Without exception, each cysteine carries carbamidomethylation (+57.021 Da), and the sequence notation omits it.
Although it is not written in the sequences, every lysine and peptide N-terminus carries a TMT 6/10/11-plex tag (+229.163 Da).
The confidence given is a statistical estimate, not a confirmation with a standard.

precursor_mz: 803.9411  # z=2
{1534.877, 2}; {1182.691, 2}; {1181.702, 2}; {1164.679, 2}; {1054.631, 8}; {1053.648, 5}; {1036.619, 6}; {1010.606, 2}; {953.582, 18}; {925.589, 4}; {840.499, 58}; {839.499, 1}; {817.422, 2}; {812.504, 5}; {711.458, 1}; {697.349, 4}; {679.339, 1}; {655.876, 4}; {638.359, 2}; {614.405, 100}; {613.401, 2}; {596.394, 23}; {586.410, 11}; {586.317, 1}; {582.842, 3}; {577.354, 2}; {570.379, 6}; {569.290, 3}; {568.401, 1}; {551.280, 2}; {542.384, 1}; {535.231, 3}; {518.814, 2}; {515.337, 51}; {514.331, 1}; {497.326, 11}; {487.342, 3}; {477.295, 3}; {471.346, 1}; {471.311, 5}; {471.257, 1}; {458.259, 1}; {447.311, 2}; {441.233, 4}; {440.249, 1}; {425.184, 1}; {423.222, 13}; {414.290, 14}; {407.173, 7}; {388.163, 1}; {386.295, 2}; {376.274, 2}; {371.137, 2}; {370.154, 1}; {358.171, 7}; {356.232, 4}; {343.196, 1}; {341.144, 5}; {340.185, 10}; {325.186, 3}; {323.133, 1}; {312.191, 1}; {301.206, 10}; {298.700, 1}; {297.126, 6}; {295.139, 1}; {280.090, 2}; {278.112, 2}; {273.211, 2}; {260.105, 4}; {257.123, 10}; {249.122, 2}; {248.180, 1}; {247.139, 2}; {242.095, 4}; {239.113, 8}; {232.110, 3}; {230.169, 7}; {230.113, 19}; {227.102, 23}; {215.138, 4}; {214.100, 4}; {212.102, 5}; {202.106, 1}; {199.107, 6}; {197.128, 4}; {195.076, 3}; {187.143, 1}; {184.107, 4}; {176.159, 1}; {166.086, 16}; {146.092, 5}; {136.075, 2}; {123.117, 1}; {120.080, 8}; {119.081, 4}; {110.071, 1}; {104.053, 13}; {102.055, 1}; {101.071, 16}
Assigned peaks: 101.071 -> immonium Q, 102.055 -> immonium E, 104.053 -> immonium M, 120.080 -> immonium F, 166.086 -> y1, 187.143 -> int(LT-CO), 197.128 -> int(VP), 199.107 -> int(PE-CO), 212.102 -> int(TQ-H2O), 215.138 -> int(LT), 227.102 -> int(PE), 230.113 -> int(TQ), 230.169 -> intact tag, 232.110 -> int(QM-CO), 257.123 -> int(QQ), 260.105 -> int(QM), 273.211 -> a1, 297.126 -> y2, 301.206 -> b1, 325.186 -> int(LTQ-H2O), 340.185 -> int(PEL), 343.196 -> int(LTQ), 358.171 -> int(TQQ), 386.295 -> a2, 388.163 -> int(QQM), 407.173 -> y3-H2O, 414.290 -> b2, 425.184 -> y3, 441.233 -> int(PELT), 471.257 -> int(LTQQ), 487.342 -> a3, 497.326 -> b3-H2O, 515.337 -> b3, 535.231 -> y4-H2O, 569.290 -> int(PELTQ), 586.410 -> a4, 596.394 -> b4-H2O, 614.405 -> b4, 697.349 -> int(PELTQQ), 711.458 -> b5, 812.504 -> a6, 840.499 -> b6, 925.589 -> a7, 953.582 -> b7, 1036.619 -> b8-H2O, 1054.631 -> b8, 1164.679 -> b9-H2O, 1182.691 -> b9
Top hit: ALTVPELTQQMF (prob. 0.99)
Chemical formula: C70[13C]4H120N15[15N]O21S
Theoretical neutral mass: 1605.8639 Da
Residues the ladder does not order: none

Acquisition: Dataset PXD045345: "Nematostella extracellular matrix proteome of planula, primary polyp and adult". The sample material stems from Nematostella vectensis. Recorded for this sample: material: decellularized mesoglea (extracellular matrix). The proteins underwent trypsin digestion. Note that the instrument was Q Exactive.